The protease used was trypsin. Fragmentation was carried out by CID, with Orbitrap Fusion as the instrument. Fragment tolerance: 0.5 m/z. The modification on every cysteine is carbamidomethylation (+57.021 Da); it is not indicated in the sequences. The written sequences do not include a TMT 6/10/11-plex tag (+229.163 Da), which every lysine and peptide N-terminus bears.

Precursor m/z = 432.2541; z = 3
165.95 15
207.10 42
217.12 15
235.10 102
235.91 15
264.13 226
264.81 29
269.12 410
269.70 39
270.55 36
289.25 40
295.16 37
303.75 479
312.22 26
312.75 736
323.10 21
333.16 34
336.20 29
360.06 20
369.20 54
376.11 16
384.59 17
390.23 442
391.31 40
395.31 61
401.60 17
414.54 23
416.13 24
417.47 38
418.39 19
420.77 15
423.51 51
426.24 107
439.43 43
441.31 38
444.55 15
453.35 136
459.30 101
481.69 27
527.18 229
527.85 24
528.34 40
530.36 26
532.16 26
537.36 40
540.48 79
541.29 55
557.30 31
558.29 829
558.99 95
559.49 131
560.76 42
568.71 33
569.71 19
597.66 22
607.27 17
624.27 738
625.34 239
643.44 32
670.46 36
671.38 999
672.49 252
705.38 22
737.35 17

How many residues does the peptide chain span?
A total of 11 residues.

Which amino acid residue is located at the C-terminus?
Arginine, written R.

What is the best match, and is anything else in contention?
GATVLPHGTGR (0.99)

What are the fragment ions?
mz,ion
333.16,y3
390.23,y4
527.18,y5
264.13,y5^2
624.27,y6
312.75,y6^2
737.35,y7
369.20,y7^2
459.30,b3
558.29,b4
671.38,b5
453.35,b7^2
560.76,b10^2
303.75,y6-18^2
426.24,precursor-18^3
391.31,y4 M+1
625.34,y6 M+1
672.49,b5 M+1

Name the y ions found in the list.
y3, y4, y5, y6 and y7.